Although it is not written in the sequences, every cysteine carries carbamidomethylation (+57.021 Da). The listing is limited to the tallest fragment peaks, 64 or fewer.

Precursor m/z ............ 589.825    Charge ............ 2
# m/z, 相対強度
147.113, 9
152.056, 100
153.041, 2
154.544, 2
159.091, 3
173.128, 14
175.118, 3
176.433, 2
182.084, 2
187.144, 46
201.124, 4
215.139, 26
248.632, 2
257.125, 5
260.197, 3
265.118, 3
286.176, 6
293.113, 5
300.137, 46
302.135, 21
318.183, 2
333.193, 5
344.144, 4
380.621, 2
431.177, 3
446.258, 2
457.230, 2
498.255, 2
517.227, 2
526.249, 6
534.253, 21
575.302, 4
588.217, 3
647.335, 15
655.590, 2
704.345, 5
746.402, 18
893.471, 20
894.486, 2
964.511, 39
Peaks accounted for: a2 = 187.14; y8 = 964.51; b2 = 215.14; y4 = 534.25; y7 = 893.47; y6 = 746.40; y5 = 647.34; b3 = 286.18; y1 = 175.12; y4-NH3 = 517.23; int. AFV = 318.18
Best match: TLAFVLPMMR
Est. probability: 0.99
Also possible: none found
Modifications: none
Backbone bonds with an ion: 6 of 9
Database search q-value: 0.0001
From protein: Probable ATP-dependent RNA helicase DDX55 homolog (ZK512.2, P34640)
Residues: 60-69
Taxon: Caenorhabditis elegans

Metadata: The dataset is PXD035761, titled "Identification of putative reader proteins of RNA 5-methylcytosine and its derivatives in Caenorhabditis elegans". The analysed material came from Caenorhabditis elegans. Proteins were cut into peptides with trypsin. Acquisition instrument: Q Exactive. Multiply charged fragments may be listed at their singly charged m/z, since the data were charge-deconvoluted.